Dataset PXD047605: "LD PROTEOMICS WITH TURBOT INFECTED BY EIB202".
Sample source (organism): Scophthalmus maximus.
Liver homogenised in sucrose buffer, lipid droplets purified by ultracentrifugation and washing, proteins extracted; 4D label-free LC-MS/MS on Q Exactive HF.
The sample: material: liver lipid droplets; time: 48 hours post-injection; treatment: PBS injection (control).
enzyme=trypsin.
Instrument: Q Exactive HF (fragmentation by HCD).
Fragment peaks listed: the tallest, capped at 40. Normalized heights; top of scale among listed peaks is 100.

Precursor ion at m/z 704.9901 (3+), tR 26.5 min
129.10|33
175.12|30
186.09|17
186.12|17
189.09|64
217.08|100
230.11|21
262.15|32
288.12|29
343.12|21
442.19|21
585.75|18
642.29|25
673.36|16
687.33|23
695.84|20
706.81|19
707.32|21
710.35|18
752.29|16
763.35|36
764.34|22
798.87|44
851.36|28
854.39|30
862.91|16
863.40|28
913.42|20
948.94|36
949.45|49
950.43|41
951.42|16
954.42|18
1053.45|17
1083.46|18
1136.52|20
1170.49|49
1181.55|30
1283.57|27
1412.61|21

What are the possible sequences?
1. SEATQALELSEEDYKEDR	0.99

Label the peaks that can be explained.
b2 217.08, a2 189.09, y9 1170.49, y16^2+ M+1 949.45, y13^2+ 798.87, y12^2+ 763.35, y16^2+ 948.94, y1 175.12, y14-NH3^2+ 854.39, b3 288.12, y10 1283.57, y10^2+ 642.29, y11 1412.61, int(TQ) 230.11, y11^2+ M+1 707.32, y15^2+ 913.42, y11^2+ 706.81, y9^2+ 585.75, y8 1083.46, y5 710.35, y7 954.42, y14^2+ 862.91